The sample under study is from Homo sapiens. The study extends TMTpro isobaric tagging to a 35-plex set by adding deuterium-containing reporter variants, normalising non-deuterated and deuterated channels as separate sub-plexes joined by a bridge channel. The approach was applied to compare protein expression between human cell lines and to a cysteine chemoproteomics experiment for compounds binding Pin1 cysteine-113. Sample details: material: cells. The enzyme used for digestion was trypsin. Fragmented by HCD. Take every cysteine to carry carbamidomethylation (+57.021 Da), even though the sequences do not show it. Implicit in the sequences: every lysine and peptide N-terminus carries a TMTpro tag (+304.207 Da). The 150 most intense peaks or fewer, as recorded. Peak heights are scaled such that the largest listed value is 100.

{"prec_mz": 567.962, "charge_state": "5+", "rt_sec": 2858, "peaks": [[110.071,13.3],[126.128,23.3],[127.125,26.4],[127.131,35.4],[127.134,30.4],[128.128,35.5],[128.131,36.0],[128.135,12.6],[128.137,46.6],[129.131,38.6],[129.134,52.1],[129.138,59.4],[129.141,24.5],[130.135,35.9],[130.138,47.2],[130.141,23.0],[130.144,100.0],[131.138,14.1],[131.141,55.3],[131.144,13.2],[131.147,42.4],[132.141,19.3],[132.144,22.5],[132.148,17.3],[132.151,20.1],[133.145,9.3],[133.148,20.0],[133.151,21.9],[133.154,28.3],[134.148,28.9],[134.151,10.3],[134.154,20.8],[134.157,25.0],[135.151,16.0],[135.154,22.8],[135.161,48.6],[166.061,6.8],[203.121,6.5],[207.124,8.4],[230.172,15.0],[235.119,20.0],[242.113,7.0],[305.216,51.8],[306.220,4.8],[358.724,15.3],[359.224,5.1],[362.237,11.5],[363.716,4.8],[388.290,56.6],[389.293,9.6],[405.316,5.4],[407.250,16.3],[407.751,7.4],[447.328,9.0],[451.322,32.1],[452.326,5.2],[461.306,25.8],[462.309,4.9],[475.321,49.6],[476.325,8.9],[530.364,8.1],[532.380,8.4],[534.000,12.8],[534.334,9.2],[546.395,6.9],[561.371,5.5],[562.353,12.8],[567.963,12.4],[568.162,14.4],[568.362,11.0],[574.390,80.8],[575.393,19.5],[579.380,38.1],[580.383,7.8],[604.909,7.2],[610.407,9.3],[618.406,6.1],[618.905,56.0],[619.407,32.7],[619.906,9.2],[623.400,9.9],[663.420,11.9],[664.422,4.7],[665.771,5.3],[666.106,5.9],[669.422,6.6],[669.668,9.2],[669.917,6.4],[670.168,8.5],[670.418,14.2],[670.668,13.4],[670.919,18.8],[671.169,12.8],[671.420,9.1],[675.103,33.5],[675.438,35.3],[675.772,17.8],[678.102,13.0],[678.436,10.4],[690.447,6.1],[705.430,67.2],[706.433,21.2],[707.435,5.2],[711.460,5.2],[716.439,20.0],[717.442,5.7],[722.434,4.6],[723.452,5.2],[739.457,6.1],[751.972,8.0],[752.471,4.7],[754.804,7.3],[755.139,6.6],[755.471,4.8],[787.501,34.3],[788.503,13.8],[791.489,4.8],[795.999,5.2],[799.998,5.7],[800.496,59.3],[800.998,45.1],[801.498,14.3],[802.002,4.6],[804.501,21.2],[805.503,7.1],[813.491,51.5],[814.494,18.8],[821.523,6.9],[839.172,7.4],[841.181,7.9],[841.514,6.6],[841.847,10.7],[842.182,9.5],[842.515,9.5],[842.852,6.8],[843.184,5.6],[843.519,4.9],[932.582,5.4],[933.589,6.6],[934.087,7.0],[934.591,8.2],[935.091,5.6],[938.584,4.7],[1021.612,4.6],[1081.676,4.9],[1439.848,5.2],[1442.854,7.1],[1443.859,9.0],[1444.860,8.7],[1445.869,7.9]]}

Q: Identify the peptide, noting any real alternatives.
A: GLVMVKPGSIKPHQK - 99%

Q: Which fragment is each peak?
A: 110.071: Imm-H, 126.128: tag reporter, 127.125: tag reporter, 127.131: tag reporter, 127.134: tag reporter, 128.128: tag reporter, 128.131: tag reporter, 128.135: tag reporter, 128.137: tag reporter, 129.131: tag reporter, 129.134: tag reporter, 129.138: tag reporter, 129.141: tag reporter, 130.135: tag reporter, 130.138: tag reporter, 130.141: tag reporter, 130.144: tag reporter, 131.138: tag reporter, 131.141: tag reporter, 131.144: tag reporter, 131.147: tag reporter, 132.141: tag reporter, 132.144: tag reporter, 132.148: tag reporter, 132.151: tag reporter, 133.145: tag reporter, 133.148: tag reporter, 133.151: tag reporter, 133.154: tag reporter, 134.148: tag reporter, 134.151: tag reporter, 134.154: tag reporter, 134.157: tag reporter, 135.151: tag reporter, 135.154: tag reporter, 135.161: tag reporter, 207.124: PH-CO internal, 235.119: PH internal, 242.113: PGS internal, 305.216: whole tag, 306.220: whole tag 13C, 358.724: y3^2, 359.224: y3^2 13C, 362.237: b1, 407.250: y4^2, 407.751: y4^2 13C, 447.328: a2, 451.322: y1, 452.326: y1 13C, 475.321: b2, 476.325: b2 13C, 530.364: KP internal, 532.380: VK internal, 534.000: y9^3, 534.334: y9^3 13C, 546.395: a3, 561.371: y2-H2O, 562.353: y2-NH3, 567.963: prec^5, 568.162: prec^5 13C, 568.362: prec^5 13C2, 574.390: b3, 575.393: b3 13C, 579.380: y2, 580.383: y2 13C, 618.905: b6^2, 619.407: b6^2 13C, 619.906: b6^2 13C2, 623.400: y5^2, 663.420: MVK internal, 664.422: MVK internal 13C, 675.103: b11^3, 675.438: b11^3 13C, 675.772: b11^3 13C2, 678.102: y10^3, 678.436: y10^3 13C, 690.447: GSIK internal, 705.430: b4, 706.433: b4 13C, 707.435: b4 13C2, 716.439: y3, 717.442: y3 13C, 739.457: b9^2, 751.972: y8^2, 752.471: y8^2 13C, 754.804: y12^3, 755.139: y12^3 13C, 755.471: y12^3 13C2, 787.501: PGSIK internal, 788.503: PGSIK internal 13C, 791.489: y9-H2O^2, 795.999: b10^2, 800.496: y9^2, 800.998: y9^2 13C, 801.498: y9^2 13C2, 802.002: y9^2 13C3, 804.501: b5, 805.503: b5 13C, 813.491: y4, 814.494: y4 13C